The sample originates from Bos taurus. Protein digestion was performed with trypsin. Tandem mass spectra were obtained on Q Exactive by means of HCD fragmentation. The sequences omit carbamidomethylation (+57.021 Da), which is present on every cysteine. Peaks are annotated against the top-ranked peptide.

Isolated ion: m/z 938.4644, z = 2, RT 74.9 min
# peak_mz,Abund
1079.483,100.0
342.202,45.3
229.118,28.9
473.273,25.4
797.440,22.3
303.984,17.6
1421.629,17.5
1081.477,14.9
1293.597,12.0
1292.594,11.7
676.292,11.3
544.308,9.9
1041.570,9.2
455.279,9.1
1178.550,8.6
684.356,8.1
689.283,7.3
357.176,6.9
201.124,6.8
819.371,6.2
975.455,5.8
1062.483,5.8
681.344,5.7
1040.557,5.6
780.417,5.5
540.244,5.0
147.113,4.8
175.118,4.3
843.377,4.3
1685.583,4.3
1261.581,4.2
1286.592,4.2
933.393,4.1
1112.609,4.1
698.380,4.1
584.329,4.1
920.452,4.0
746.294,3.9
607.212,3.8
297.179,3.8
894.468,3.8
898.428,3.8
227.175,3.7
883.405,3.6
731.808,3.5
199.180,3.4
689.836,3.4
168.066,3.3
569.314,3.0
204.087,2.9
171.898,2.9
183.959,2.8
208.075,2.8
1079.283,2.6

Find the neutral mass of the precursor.
1874.914 Da = 2 × (m/z − 1.00728).

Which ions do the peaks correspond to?
- 147.113: y1+ +K
- 473.273: y4+ +PTQ
- 544.308: y5+ +A
- 819.371: y7+ +CD
- 1079.483: y9+ +PY
- 540.244: y9++
- 1178.550: y10+ +V
- 1292.594: y11+ +N
- 1421.629: y12+ +E
- 229.118: b2+ +DL
- 342.202: b3+ +L
- 584.329: b5+ +IE
- 797.440: b7+ +NV
- 681.344: b6-NH3+
- 780.417: b7-NH3+
- 201.124: a2+
- 199.180: internal-LL-CO
- 227.175: internal-LL
- 357.176: internal-IEN
- 1293.597: y11+ iso1

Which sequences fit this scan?
DLLIENVPYCDAPTQK, probability 99%

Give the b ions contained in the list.
b2, b3, b5 and b7.

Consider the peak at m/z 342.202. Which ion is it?
mz=342.202; ion=b3+; description=the first 3 residues (DLL), charge 1+